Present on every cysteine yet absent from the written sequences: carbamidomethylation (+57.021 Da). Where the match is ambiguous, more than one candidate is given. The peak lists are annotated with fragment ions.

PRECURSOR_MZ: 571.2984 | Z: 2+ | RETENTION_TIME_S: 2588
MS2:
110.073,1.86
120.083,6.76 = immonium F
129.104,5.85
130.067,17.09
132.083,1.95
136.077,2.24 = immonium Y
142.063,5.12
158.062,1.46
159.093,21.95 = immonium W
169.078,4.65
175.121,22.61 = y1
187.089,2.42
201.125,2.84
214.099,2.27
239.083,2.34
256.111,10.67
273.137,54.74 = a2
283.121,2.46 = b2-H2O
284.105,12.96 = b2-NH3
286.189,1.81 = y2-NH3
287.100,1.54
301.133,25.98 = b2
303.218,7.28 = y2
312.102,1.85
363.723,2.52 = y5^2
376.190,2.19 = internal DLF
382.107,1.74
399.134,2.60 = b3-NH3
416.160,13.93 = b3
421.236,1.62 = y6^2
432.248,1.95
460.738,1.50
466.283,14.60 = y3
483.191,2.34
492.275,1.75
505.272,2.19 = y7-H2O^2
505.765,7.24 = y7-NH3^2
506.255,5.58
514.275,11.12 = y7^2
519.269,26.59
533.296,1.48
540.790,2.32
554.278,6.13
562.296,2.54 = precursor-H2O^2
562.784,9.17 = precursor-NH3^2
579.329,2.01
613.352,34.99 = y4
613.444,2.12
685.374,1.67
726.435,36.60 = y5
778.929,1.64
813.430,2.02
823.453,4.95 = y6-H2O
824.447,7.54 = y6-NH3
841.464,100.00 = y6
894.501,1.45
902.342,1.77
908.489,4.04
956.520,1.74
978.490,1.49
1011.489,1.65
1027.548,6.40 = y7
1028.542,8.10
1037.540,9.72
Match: NWDLFYKR - 99%
Modified residues: none | Molecular formula: C55H76N14O13 | Calculated monoisotopic mass: 1140.5716 Da | From protein: tRNA N(3)-cytidine methyltransferase METTL6 (METTL6, Q8TCB7) | Protein positions: 44-51 | Protein's organism: Homo sapiens

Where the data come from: Species of origin: Homo sapiens. enzyme=trypsin. Ion dissociation was performed by HCD.